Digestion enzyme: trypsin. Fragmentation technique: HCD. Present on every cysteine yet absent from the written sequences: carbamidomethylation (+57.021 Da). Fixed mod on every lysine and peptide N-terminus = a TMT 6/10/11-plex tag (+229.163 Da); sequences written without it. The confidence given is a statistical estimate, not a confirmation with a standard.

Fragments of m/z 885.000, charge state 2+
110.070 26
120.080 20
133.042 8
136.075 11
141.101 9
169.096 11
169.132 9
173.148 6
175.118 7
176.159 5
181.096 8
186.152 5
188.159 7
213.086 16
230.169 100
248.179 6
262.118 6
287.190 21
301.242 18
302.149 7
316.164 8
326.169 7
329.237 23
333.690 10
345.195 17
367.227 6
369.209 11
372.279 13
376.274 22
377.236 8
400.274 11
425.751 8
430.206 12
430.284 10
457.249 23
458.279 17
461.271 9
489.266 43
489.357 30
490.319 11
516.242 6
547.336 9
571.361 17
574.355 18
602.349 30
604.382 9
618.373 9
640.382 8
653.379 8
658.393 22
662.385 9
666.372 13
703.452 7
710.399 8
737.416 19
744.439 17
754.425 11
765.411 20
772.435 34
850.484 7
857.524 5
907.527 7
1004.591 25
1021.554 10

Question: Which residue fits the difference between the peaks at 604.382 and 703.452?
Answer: The interval measures 99.070 and matches valine (V), residue mass 99.068.

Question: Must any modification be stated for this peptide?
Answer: No, nothing to report.

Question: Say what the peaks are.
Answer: 120.080 (F immonium) | 133.042 (C(cam) immonium) | 136.075 (Y immonium) | 230.169 (intact tag) | 301.242 (a1) | 302.149 (internal PGF) | 329.237 (b1) | 376.274 (y1) | 461.271 (a2) | 489.266 (b2) | 489.357 (y2) | 516.242 (internal PGFVD) | 574.355 (a3) | 602.349 (b3) | 604.382 (y3) | 703.452 (y4) | 737.416 (a4) | 765.411 (b4) | 1004.591 (y7)

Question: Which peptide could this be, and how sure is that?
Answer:
1. VCLYPGFVDLK (confident, 99%)

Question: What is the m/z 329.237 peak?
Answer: The annotation at m/z 329.237 is b1, which stands for the first residue (V), charge 1+.